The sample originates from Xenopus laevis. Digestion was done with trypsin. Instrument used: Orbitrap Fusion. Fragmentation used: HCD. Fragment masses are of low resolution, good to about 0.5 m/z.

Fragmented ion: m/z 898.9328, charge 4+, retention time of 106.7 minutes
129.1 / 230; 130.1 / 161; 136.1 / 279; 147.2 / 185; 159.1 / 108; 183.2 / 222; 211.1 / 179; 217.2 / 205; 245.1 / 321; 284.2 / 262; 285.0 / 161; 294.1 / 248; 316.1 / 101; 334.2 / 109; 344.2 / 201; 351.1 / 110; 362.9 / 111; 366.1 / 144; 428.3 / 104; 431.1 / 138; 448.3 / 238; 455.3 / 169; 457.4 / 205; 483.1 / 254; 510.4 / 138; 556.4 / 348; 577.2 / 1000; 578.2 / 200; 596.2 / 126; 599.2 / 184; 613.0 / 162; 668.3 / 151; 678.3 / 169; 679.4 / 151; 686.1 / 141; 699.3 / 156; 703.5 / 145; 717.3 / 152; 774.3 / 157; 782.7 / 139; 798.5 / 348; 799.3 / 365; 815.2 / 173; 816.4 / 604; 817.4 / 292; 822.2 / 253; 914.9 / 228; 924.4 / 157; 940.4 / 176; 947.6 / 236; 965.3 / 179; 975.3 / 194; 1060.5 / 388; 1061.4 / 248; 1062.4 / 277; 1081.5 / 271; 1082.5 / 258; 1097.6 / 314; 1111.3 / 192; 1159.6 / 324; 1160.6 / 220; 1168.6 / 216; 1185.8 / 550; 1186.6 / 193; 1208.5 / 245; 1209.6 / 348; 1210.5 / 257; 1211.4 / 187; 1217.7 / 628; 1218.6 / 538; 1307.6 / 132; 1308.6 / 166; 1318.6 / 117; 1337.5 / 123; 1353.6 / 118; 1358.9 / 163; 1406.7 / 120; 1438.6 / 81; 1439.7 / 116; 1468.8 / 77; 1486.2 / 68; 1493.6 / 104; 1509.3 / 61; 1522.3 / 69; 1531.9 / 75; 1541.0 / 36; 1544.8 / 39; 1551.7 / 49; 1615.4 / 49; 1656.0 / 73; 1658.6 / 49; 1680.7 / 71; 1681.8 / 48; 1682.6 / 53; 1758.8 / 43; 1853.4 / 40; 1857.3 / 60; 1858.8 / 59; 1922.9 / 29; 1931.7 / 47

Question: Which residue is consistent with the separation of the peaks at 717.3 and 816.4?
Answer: Difference 99.1, in line with valine (V) (residue mass 99.1).

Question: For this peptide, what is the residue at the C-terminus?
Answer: Lysine, symbol K.

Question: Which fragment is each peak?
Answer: y1 +K = 147.2, y2 +F = 294.1, y4 +PW = 577.2, y6 +NM = 822.2, y9 +AST = 1081.5, y10 +E = 1210.5, y21++ = 1217.7, b3 +IGY = 334.2, b7 = 717.3, b8 +V = 816.4, b9++ +P = 457.4, b10 +F = 1060.5, b11 +V = 1159.6, b20++ = 1062.4, y1-H2O = 129.1, y21-H2O++ = 1208.5, b3-H2O = 316.1, b4-NH3 = 431.1, b6-NH3 = 599.2, b7-H2O = 699.3, b8-NH3 = 799.3, b14-NH3 = 1439.7, b18++ or y16++ = 947.6, y25++ or b14-H2O = 1438.6, imm Y = 136.1, imm W = 159.1, y4 isotope = 578.2, b8 isotope = 817.4, b10 isotope = 1061.4, b11 isotope = 1160.6, y10 isotope = 1211.4

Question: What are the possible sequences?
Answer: IGYNPATVPFVPISGWHGDNM(+15.99)LEASTNMPWFK
Match probability: 90%
Other candidates: IGYNPATVPFVPISGWHGDNMLEASTNM(+15.99)PWFK (confidence 10%)

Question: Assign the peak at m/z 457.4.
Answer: Ion b9++ is the peak at m/z 457.4: the first 9 residues (IGYNPATVP), charge 2+.

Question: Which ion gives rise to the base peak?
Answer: m/z 577.2 = y4; the last 4 residues (PWFK), charge 1+.